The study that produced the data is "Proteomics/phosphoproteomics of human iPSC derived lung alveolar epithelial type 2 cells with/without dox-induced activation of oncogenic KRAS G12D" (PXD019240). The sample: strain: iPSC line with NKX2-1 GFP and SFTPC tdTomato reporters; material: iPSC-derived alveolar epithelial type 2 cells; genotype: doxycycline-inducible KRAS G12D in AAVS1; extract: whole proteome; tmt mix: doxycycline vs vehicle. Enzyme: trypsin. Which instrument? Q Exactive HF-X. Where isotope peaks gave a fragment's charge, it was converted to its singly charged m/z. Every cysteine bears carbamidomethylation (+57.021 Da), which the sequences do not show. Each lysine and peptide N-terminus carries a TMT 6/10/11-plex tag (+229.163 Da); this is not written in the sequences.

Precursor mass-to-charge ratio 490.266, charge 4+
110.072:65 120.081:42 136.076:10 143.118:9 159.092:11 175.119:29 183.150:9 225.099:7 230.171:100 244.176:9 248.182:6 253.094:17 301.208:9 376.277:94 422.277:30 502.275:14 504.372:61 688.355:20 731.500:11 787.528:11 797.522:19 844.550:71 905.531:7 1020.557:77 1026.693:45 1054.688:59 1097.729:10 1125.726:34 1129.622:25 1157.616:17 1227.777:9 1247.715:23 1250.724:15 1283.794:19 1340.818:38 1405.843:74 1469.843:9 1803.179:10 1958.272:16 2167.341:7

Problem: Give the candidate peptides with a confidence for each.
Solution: CASKDHLWNNVR
Probability correct: 99%

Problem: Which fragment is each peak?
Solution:
- H immonium, 110.072
- W immonium, 159.092
- y1, 175.119
- cleaved tag, 230.171
- y4, 502.275
- y5, 688.355
- b4, 905.531
- b5, 1020.557
- a6, 1129.622
- b6, 1157.616

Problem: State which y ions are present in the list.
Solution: y1, y4 and y5.

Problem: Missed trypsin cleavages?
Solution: 1 found, after K4.